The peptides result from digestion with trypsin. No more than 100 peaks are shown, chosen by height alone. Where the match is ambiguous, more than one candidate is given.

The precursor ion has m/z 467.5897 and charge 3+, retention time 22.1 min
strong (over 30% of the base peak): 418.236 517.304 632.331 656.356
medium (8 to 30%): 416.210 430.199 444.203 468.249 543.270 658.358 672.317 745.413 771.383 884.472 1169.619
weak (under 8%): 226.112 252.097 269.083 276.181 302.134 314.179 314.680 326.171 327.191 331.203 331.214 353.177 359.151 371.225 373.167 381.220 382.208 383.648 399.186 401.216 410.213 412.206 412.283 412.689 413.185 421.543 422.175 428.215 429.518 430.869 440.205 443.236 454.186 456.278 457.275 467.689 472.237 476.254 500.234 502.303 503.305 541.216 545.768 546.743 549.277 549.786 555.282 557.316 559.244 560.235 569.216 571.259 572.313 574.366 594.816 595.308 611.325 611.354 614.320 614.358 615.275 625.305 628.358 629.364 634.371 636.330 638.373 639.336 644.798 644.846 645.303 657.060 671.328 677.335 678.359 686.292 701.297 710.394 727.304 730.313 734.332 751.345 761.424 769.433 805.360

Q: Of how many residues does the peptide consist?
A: 13 amino acid residues.

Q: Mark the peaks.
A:
- 331.20: y3
- 418.24: y4
- 517.30: y5
- 632.33: y6
- 745.41: y7
- 594.82: y11++
- 456.28: b4
- 656.36: b6
- 769.43: b7
- 884.47: b8
- 314.18: y3-NH3
- 401.22: y4-NH3
- 614.32: y6-H2O
- 639.34: b6-NH3
- 628.36: a6
- 302.13: internal DVS
- 359.15: internal DVSG
- 373.17: internal KDE
- 444.20: internal KDEA
- 472.24: internal VKDE
- 629.36: a6 M+1

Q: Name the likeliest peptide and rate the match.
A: IVKDEAIDVSGVR (0.99)

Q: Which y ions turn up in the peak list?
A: y3, y4, y5, y6, y7 and y11.

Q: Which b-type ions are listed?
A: b4, b6, b7 and b8.

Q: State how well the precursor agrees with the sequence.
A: The calculated value is m/z 467.5963, and the resulting error is -14.1 ppm.